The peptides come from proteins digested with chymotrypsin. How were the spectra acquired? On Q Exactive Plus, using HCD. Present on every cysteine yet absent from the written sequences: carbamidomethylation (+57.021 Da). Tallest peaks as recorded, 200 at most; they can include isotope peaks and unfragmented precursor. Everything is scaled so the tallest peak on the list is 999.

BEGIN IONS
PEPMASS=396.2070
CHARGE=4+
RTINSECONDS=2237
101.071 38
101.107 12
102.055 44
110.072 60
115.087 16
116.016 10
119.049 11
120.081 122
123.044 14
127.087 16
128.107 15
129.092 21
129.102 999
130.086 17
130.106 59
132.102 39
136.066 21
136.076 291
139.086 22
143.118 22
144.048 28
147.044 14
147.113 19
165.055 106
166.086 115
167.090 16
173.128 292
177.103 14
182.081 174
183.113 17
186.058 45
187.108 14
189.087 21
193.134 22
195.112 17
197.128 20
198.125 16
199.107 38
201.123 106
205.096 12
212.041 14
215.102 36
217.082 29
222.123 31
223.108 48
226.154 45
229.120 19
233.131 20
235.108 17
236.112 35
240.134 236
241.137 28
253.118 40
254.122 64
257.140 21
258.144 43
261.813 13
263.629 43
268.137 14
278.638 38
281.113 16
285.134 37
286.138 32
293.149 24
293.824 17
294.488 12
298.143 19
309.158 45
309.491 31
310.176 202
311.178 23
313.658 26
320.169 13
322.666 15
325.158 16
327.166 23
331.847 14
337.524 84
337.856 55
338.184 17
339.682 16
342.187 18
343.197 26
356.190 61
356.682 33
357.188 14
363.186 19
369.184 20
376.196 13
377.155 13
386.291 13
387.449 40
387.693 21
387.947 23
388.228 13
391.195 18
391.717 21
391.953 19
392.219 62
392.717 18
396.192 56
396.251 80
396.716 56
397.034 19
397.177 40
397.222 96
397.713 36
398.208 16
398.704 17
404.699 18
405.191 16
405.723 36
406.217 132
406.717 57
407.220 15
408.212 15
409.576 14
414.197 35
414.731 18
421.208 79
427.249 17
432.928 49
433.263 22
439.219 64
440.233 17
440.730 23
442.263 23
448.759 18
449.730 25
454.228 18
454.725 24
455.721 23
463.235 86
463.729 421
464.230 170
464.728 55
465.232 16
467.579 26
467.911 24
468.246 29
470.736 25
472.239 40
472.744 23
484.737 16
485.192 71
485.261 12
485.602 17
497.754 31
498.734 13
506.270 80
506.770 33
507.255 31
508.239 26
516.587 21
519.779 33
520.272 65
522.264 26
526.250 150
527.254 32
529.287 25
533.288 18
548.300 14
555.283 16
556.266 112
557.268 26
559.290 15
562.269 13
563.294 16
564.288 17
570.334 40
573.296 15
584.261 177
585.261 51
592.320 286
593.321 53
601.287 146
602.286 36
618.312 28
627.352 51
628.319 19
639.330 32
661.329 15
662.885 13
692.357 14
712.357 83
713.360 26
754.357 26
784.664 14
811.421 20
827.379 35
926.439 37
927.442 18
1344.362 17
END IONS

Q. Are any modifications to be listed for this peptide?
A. No, none to report.

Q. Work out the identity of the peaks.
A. 182.081 (y1), 310.176 (y2), 439.219 (y3), 526.250 (y4), 263.629 (y4^2+), 639.330 (y5), 320.169 (y5^2+), 754.357 (y6), 342.187 (b3), 601.287 (b5), 414.731 (b7^2+), 472.239 (b8^2+), 467.579 (b12^3+), 293.149 (y2-NH3), 421.208 (y3-H2O), 508.239 (y4-H2O), 325.158 (b3-NH3), 485.192 (b4-NH3), 584.261 (b5-NH3), 712.357 (b6-NH3), 356.190 (b6-H2O^2+), 356.682 (b6-NH3^2+), 811.421 (b7-NH3), 405.723 (b7-H2O^2+), 406.217 (b7-NH3^2+), 926.439 (b8-NH3), 463.235 (b8-H2O^2+), 463.729 (b8-NH3^2+), 519.779 (b9-H2O^2+), 520.272 (b9-NH3^2+), 563.294 (b10-H2O^2+), 692.357 (b12-NH3^2+), 101.071 (a1), 573.296 (a5), 391.953 (p-NH3^4+), 343.197 (int KVD), 442.263 (int VKVD), 101.107 (Imm-K), 102.055 (Imm-E), 136.076 (Imm-Y), 311.178 (y2 M+1), 406.717 (b7-NH3^2+ M+1), 407.220 (b7-NH3^2+ M+2), 464.230 (b8-NH3^2+ M+1), 464.728 (b8-NH3^2+ M+2), 465.232 (b8-NH3^2+ M+3), 467.911 (b12^3+ M+1), 468.246 (b12^3+ M+2), 472.744 (b8^2+ M+1), 527.254 (y4 M+1), 585.261 (b5-NH3 M+1), 602.286 (b5 M+1), 713.360 (b6-NH3 M+1), 927.442 (b8-NH3 M+1)

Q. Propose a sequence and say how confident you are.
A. QGRCVKVDLSEKY (0.99)